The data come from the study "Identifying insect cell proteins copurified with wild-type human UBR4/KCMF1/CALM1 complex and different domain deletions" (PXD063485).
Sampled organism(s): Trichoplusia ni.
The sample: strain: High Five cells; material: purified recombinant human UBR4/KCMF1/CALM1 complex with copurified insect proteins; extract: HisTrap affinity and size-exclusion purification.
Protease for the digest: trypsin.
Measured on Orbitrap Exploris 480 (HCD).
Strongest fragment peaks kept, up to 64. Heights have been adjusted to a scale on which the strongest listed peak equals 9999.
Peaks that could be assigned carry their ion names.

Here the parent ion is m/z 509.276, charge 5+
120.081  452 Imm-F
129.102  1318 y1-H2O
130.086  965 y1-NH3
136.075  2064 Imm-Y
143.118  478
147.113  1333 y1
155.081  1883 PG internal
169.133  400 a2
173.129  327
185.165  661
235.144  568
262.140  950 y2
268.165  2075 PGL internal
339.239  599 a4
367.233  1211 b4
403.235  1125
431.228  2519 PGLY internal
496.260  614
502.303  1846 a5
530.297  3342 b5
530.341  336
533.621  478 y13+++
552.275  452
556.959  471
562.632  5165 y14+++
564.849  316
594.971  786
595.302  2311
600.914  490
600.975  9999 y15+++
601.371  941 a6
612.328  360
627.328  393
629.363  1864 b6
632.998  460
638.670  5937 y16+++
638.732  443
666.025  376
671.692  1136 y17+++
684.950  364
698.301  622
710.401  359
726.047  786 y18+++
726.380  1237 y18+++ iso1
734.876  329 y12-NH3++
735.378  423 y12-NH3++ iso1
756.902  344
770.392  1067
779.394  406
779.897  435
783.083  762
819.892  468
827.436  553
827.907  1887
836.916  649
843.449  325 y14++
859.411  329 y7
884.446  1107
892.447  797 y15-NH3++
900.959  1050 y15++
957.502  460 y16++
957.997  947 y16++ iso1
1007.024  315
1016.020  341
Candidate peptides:
1) VPGLYVIDSIVRQSRHQFGQDK (0.90)
Formula: C113H180N34O33
Monoisotopic mass: 2541.3452 Da
Intensity explained: 72%
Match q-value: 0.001
Observed mass: 2541.344 Da
Residues the ladder does not order: V1-L4, I10-R15, H16-Q20